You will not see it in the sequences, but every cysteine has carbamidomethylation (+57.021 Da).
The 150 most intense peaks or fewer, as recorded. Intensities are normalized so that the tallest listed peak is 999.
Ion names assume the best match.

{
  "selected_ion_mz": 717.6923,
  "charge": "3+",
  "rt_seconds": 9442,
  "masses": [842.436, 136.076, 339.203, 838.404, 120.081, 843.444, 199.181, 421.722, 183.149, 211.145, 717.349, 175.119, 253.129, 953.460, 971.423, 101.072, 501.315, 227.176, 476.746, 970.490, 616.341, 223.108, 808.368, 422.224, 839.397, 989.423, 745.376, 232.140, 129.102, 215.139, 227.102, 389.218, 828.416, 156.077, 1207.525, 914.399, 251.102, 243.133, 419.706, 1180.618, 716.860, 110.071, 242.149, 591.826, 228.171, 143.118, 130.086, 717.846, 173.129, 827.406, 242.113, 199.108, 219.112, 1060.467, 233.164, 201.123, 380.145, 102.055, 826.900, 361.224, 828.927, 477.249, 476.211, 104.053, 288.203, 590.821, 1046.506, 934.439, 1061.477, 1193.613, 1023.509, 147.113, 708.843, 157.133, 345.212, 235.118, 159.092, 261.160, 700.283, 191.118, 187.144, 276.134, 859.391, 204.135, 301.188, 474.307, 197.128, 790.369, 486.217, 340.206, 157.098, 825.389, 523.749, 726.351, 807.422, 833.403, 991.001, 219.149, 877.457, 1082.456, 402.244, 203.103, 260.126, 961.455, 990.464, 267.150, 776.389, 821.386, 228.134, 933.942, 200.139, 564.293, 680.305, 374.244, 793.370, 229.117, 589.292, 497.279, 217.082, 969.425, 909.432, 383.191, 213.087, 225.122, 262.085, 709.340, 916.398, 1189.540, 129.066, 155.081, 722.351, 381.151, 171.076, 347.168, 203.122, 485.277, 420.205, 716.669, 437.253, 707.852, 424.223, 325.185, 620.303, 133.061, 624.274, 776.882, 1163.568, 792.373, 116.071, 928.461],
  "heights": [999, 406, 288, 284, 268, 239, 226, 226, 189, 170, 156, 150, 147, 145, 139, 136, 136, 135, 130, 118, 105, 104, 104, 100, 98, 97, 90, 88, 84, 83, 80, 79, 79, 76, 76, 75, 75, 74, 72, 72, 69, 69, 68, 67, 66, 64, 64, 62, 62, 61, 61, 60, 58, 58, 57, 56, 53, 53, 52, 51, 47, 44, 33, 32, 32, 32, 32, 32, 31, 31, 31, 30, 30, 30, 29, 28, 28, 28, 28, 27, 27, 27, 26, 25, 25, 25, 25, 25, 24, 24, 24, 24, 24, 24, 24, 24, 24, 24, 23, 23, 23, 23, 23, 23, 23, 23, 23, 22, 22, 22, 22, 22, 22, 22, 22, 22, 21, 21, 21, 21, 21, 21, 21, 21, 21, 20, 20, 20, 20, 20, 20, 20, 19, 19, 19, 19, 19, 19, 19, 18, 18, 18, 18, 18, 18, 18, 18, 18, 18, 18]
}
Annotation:
mz,ion
175.119,y1
288.203,y2
402.244,y3
501.315,y4
616.341,y5
745.376,y6
842.436,y7
421.722,y7++
970.490,y8
1180.618,y10
590.821,y10++
261.160,b2
389.218,b3
808.368,b7
971.423,b8
953.460,y8-NH3
476.746,y8-H2O++
790.369,b7-H2O
1163.568,b10-H2O
233.164,a2
361.224,a3
183.149,internal PL-CO
199.108,internal PE-CO
200.139,internal NL-CO
211.145,internal PL
227.102,internal PE
228.134,internal NL
242.113,internal TSA-H2O
242.149,internal LQ
260.126,internal TSA
262.085,internal CT
339.203,internal PLQ
101.072,imm. Q
102.055,imm. E
120.081,imm. F
136.076,imm. Y
340.206,internal PLQ isotope
422.224,y7++ isotope
477.249,y8-H2O++ isotope
843.444,y7 isotope
Sequence: FLQCTSAYPLQPEDVNLR
ID confidence: 99%
Modifications: only the fixed ones | Molecular formula: C95H147N25O30S | Error: +3.9 ppm | Precursor neutral mass: 2150.055 Da

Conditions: Organism: Homo sapiens. Sample conditions: material: colorectal tissue, microdissected cells (FFPE); clinical group: cancer. The technique used to fragment the peptides was HCD.